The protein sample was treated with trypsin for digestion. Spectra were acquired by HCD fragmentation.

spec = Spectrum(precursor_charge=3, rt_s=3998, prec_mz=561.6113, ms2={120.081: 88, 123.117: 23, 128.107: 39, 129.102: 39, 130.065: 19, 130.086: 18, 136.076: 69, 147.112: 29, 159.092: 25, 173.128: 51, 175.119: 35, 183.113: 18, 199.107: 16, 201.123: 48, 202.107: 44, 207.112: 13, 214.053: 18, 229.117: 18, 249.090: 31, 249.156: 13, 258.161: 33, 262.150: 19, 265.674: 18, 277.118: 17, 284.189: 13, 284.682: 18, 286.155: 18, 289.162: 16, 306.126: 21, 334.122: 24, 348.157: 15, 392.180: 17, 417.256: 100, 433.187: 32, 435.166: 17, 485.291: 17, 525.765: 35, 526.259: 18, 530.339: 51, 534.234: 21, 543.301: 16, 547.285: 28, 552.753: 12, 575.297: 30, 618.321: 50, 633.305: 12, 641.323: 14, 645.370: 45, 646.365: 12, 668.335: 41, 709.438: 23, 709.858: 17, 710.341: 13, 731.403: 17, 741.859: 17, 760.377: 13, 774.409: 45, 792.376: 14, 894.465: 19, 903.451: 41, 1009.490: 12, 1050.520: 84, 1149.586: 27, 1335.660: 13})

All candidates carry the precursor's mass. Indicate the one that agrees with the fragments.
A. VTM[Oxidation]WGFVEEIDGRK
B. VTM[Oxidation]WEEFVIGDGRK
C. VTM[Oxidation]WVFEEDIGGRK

VTM[Oxidation]WVFEEDIGGRK, candidate C. The matched b and y ions number 10 for A, 11 for B and 19 for C.

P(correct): 0.99
Fragment matches: {"immonium F": 120.081, "y1-H2O": 129.102, "y1-NH3": 130.086, "y1": 147.112, "immonium W": 159.092, "a2": 173.128, "b2-H2O": 183.113, "b2": 201.123, "int(DI)": 229.117, "int(TM[Oxidation])": 249.090, "int(WV-CO)": 258.161, "y5++": 265.674, "int(FE)": 277.118, "int(WV)": 286.155, "int(M[Oxidation]W-CO)": 306.126, "int(M[Oxidation]W)": 334.122, "b3": 348.157, "y4": 417.256, "int(M[Oxidation]WV)": 433.187, "int(TM[Oxidation]W)": 435.166, "y9++": 525.765, "y5": 530.339, "b4": 534.234, "y10++": 575.297, "b5": 633.305, "y6": 645.370, "y11++": 668.335, "y12-CH4SO++": 709.858, "y12++": 741.859, "y13-CH4SO++": 760.377, "y7": 774.409, "y13++": 792.376, "y8": 903.451, "y9": 1050.520, "y10": 1149.586, "y11": 1335.660}